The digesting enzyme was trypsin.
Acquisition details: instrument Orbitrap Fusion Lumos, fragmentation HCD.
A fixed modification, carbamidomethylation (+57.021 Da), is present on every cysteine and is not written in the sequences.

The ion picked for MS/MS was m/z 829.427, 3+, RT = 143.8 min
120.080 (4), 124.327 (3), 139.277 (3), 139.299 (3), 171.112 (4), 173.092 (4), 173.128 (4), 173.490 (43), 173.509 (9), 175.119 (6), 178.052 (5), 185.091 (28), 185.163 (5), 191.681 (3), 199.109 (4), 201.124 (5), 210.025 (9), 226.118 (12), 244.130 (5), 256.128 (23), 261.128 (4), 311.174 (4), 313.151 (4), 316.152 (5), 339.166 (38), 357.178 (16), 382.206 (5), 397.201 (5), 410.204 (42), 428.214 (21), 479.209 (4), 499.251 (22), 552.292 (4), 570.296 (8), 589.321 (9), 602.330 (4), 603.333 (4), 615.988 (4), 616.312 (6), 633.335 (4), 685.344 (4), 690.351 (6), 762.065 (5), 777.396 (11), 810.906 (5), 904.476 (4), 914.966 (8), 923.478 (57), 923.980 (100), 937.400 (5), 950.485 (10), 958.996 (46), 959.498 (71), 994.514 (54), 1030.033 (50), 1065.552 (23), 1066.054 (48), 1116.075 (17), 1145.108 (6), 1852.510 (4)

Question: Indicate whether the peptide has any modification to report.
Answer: Yes. Modification(s): acetylation on the N-terminus.

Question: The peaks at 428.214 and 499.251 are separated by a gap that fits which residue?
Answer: Here the gap is 71.037, a match for alanine (A) with its residue mass of 71.037.

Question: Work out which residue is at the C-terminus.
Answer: Arginine, i.e. R.

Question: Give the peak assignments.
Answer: Imm-F 120.080, int AT 173.092, int LS-CO 173.128, y1 175.119, b2 185.091, int LS 201.124, int PQ 226.118, int AAT 244.130, b3 256.128, int AAAP 311.174, int LSD 316.152, b4-H2O 339.166, b4 357.178, b5-H2O 410.204, b5 428.214, b6 499.251, y9²⁺ 589.321, y11²⁺ 690.351, y15-NH3²⁺ 914.966, y15²⁺ 923.478, y15²⁺+i 923.980, y16-NH3²⁺ 950.485, y16²⁺ 958.996, y16²⁺+i 959.498, y18²⁺ 1030.033, y19²⁺ 1065.552, y19²⁺+i 1066.054, y20²⁺ 1116.075

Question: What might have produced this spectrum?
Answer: (ac)-AAATAAAAPQQLSDEELFSQLRR
P(correct): 99%

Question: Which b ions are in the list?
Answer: b2, b3, b4, b5 and b6.

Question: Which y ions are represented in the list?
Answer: y1, y9, y11, y15, y16, y18, y19 and y20.